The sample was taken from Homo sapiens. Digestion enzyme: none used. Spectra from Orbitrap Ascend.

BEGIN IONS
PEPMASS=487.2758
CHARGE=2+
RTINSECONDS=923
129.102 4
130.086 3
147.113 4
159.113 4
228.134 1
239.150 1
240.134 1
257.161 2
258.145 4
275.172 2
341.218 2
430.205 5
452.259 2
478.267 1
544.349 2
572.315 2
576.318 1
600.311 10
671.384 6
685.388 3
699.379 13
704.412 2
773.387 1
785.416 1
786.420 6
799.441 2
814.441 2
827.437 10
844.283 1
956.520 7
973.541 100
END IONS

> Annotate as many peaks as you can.
y1-H2O+ (129.102), y1-NH3+ (130.086), y1+ (147.113), y2-H2O+ (257.161), y2-NH3+ (258.145), y2+ (275.172), internal IVQ (341.218), b4+ (430.205), p-H2O++ (478.267), y5+ (544.349), a6+ (572.315), b6+ (600.311), a7+ (671.384), b7+ (699.379), a8+ (799.441), b8+ (827.437), p+ (973.541)

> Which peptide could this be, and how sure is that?
RTGDGIVQK
Match confidence: very high